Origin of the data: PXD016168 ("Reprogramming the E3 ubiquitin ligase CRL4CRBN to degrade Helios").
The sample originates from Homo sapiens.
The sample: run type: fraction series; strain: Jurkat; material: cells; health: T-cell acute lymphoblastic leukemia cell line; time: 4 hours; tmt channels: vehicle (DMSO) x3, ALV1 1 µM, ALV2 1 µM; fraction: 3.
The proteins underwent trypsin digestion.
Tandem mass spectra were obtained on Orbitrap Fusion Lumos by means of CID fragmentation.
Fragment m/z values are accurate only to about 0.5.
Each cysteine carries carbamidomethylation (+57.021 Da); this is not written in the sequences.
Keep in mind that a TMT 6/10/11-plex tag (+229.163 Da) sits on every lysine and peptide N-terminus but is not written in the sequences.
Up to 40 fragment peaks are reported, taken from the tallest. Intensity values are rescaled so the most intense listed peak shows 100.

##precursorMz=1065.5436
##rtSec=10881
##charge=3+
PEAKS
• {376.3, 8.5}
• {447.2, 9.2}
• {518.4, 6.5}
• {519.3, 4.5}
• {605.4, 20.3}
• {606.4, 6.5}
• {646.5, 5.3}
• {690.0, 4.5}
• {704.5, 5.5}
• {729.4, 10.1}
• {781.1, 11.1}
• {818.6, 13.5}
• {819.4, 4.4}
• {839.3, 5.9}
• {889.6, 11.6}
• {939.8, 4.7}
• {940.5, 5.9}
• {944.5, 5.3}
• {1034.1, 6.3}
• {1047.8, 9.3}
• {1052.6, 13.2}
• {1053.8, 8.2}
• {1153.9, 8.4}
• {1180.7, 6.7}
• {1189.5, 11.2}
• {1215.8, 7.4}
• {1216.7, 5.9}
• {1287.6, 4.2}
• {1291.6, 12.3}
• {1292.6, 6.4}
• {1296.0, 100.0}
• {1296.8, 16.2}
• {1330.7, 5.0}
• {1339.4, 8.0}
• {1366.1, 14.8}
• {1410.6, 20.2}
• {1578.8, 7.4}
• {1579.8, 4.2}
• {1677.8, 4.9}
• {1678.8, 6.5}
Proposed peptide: ECPLSQSM[Oxidation]ISSIVNSTYYANVSAAK (0.99)
Modifications: oxidation on M8; Matched intensity: 85%; Backbone bonds with an ion: 16 of 24; From protein: DNA-binding protein SATB1 (SATB1, Q01826); Position in protein: 208-232; Protein's organism: Homo sapiens; Measured neutral mass: 3193.609 Da
Fragment ions: 376.3 [y1], 447.2 [y2], 518.4 [y3], 605.4 [y4], 704.5 [y5], 818.6 [y6], 889.6 [y7], 1052.6 [y8], 1215.8 [y9], 519.3 [b2], 729.4 [b4], 944.5 [b6], 1291.6 [b9], 646.5 [b9(2+)], 690.0 [b10(2+)], 1578.8 [b12], 1677.8 [b13], 839.3 [b13(2+)], 1153.9 [b18(2+)], 1189.5 [b19(2+)], 1296.0 [b21(2+)], 1339.4 [b22(2+)], 1410.6 [b24(2+)], 781.1 [b12-H2O(2+)], 1366.1 [b23-H2O(2+) or b23-NH3(2+)], 606.4 [y4 isotope], 819.4 [y6 isotope], 1053.8 [y8 isotope], 1216.7 [y9 isotope], 1292.6 [b9 isotope], 1579.8 [b12 isotope]